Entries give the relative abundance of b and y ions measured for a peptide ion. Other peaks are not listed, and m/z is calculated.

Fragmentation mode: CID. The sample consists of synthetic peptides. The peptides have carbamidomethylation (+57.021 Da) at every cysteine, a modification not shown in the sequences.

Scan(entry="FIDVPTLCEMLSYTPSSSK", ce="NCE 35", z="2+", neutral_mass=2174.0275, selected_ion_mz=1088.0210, data=[(1700.787, 100, "y15"), (850.897, 51, "y15++"), (1389.603, 27, "y12"), (856.405, 24, "y8"), (505.262, 16, "y5"), (606.309, 15, "y6"), (1670.780, 15, "b14"), (900.431, 13, "y16++"), (1319.637, 11, "b11"), (376.187, 10, "b3"), (969.489, 9, "y9"), (1229.572, 9, "y11"), (1569.733, 9, "b13"), (769.373, 8, "y7"), (475.255, 7, "b4"), (1206.553, 7, "b10"), (1100.529, 6, "y10"), (1502.687, 6, "y13"), (1406.669, 5, "b12"), (786.440, 4, "b7"), (957.945, 4, "y17++"), (946.470, 3, "b8"), (1075.513, 3, "b9"), (1603.734, 3, "y14"), (673.356, 2, "b6"), (1914.882, 2, "y17"), (1799.855, 1, "y16"), (1854.865, 1, "b16")])

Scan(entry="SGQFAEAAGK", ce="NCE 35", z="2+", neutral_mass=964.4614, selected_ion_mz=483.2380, data=[(693.357, 100, "y7"), (475.251, 60, "y5"), (546.288, 55, "y6"), (411.211, 39, "y8++"), (420.188, 23, "b4"), (273.119, 21, "b3"), (346.208, 16, "y4"), (762.342, 16, "b8"), (204.134, 14, "y2"), (275.171, 9, "y3"), (491.225, 7, "b5"), (620.267, 7, "b6"), (691.305, 5, "b7"), (821.415, 5, "y8"), (145.061, 4, "b2"), (439.722, 4, "y9++"), (347.182, 3, "y7++"), (819.363, 3, "b9")])

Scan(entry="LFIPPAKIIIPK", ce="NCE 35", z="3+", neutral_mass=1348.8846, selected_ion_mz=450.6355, data=[(545.373, 100, "y10++"), (488.831, 41, "y9++"), (261.160, 17, "b2"), (618.908, 17, "y11++"), (374.244, 3, "b3"), (879.603, 2, "y8")])

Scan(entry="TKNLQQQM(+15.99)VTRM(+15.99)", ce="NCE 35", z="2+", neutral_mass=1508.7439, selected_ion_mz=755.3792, data=[(672.856, 100, "b11++"), (640.808, 50, "y10++"), (925.423, 38, "y7"), (1053.482, 38, "y8"), (423.202, 25, "y3"), (522.270, 25, "y4"), (669.306, 25, "y5"), (797.364, 25, "y6"), (1087.556, 25, "b9"), (1166.566, 25, "y9"), (1280.609, 25, "y10"), (713.394, 12, "b6")])

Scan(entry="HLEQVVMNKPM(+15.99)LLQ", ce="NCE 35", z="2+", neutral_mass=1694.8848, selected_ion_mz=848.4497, data=[(775.415, 100, "b13++"), (706.388, 98, "b6"), (607.320, 61, "b5"), (1089.579, 52, "y9"), (990.511, 50, "y8"), (617.333, 42, "y5"), (951.472, 40, "b8"), (1079.567, 39, "b9"), (1445.749, 27, "y12"), (745.428, 21, "y6"), (718.873, 19, "b12++"), (859.471, 19, "y7"), (837.429, 18, "b7"), (508.251, 15, "b4"), (1188.648, 15, "y10"), (251.150, 13, "b2"), (1316.707, 11, "y11"), (380.193, 6, "b3"), (662.331, 3, "b11++"), (1323.655, 3, "b11"), (779.920, 2, "y13++"), (1436.739, 2, "b12"), (1549.823, 2, "b13"), (1558.833, 2, "y13")])

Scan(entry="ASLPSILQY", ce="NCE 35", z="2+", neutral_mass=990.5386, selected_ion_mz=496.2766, data=[(423.224, 100, "y3"), (569.329, 93, "b6"), (810.472, 33, "b8"), (720.393, 32, "y6"), (182.081, 14, "y1"), (682.413, 11, "b7"), (310.140, 10, "y2"), (623.340, 9, "y5"), (536.308, 8, "y4"), (369.213, 4, "b4"), (456.245, 4, "b5"), (272.160, 3, "b3"), (833.477, 1, "y7")])

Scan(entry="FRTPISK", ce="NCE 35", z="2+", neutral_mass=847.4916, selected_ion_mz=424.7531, data=[(615.361, 100, "b5"), (702.393, 58, "b6"), (234.145, 37, "y2"), (147.113, 20, "y1"), (351.700, 11, "b6++"), (545.329, 11, "y5"), (405.224, 9, "b3"), (304.177, 8, "b2"), (444.282, 6, "y4"), (502.277, 3, "b4"), (701.430, 3, "y6"), (251.642, 2, "b4++"), (347.229, 2, "y3"), (351.219, 2, "y6++")])